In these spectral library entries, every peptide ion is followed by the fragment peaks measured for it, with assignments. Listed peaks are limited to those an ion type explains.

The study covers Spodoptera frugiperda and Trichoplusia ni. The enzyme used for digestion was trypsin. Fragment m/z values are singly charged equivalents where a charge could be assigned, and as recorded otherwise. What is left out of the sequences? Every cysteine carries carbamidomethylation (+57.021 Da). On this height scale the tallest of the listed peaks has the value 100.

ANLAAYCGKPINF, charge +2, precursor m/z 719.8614
120.081 [19.0] <Imm-F>
133.043 [11.9] <Imm-C(cam)>
136.076 [23.1] <Imm-Y>
158.092 [9.7] <a_2>
169.061 [16.1] <b_2-NH3>
186.087 [100.0] <b_2>
263.102 [14.6] <y_2-NH3>
271.175 [9.7] <a_3>
280.129 [17.8] <y_2>
299.171 [47.3] <b_3>
325.187 [20.5] <int PIN>
346.154 [27.1] <int CGK>
353.181 [12.8] <b_4-NH3>
370.209 [11.4] <b_4>
395.139 [7.1] <int AYC>
424.216 [8.0] <b_5-NH3>
490.268 [18.7] <y_4>
675.382 [7.4] <y_6>
835.408 [8.3] <y_7>
ID confidence: firm, 99%

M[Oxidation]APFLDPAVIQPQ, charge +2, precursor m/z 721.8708
120.081 [42.3] <Imm-F>
130.050 [7.0] <y_1-NH3>
147.076 [32.3] <y_1>
169.097 [5.4] <int AP>
185.165 [2.8] <int VI-CO>
191.085 [6.4] <a_2>
213.159 [2.2] <int VI>
219.080 [3.5] <b_2>
227.103 [9.7] <y_2-NH3>
242.150 [3.4] <int IQ>
244.129 [100.0] <y_2>
268.165 [8.7] <int PAV>
284.127 [5.2] <int DPA>
354.178 [5.0] <y_3-H2O>
355.158 [3.7] <y_3-NH3>
358.212 [4.4] <int PFL>
381.251 [3.5] <int PAVI>
383.193 [4.2] <int DPAV>
463.200 [2.4] <b_4>
473.240 [30.4] <int PFLD>
509.309 [2.5] <int PAVIQ>
576.285 [2.9] <b_5>
641.328 [2.7] <int PFLDPA>
691.312 [4.8] <b_6>
859.404 [5.5] <b_8>
958.466 [4.6] <b_9>
ID confidence: good, 95%

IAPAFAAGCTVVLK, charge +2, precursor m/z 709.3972
120.081 [74.8] <Imm-F>
129.102 [59.0] <y_1-H2O>
130.086 [39.0] <y_1-NH3>
147.113 [78.5] <y_1>
157.134 [41.1] <a_2>
185.128 [27.2] <b_2>
240.134 [27.8] <int APA>
260.197 [39.6] <y_2>
282.181 [18.1] <b_3>
316.165 [94.3] <int PAF>
359.265 [36.3] <y_3>
387.203 [55.6] <int APAF>
458.240 [23.3] <int PAFAA>
776.438 [65.7] <y_7>
847.471 [90.8] <y_8>
918.505 [100.0] <y_9>
1065.575 [89.6] <y_10>
1136.613 [46.9] <y_11>
1233.667 [30.6] <y_12>
ID confidence: firm, 99%

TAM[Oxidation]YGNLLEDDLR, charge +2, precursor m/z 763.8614
136.076 [13.6] <Imm-Y>
145.097 [19.1] <a_2>
155.082 [4.3] <b_2-H2O>
158.092 [4.4] <y_1-NH3>
173.092 [19.6] <b_2>
175.119 [29.0] <y_1>
219.080 [5.2] <int AM[Oxidation]>
228.134 [3.2] <int NL>
256.129 [11.0] <b_3-CH4SO>
271.173 [5.7] <y_2-NH3>
283.112 [26.1] <int M[Oxidation]Y-CO>
285.156 [4.1] <int GNL>
288.203 [100.0] <y_2>
302.117 [4.0] <b_3-H2O>
311.106 [10.6] <int M[Oxidation]Y>
320.127 [21.9] <b_3>
335.135 [4.2] <int YGN>
403.231 [19.2] <y_3>
476.213 [2.9] <b_5-CH4SO>
482.171 [3.5] <int M[Oxidation]YGN>
518.257 [14.3] <y_4>
629.286 [4.6] <y_5-H2O>
637.228 [3.3] <b_6-NH3>
647.300 [25.3] <y_5>
760.383 [42.1] <y_6>
873.468 [23.4] <y_7>
970.486 [4.9] <y_8-NH3>
987.510 [21.6] <y_8>
1027.504 [6.2] <y_9-NH3>
1044.532 [61.9] <y_9>
1190.572 [4.5] <y_10-NH3>
1207.596 [59.7] <y_10>
1290.632 [8.5] <y_11-CH4SO>
ID confidence: firm, 99%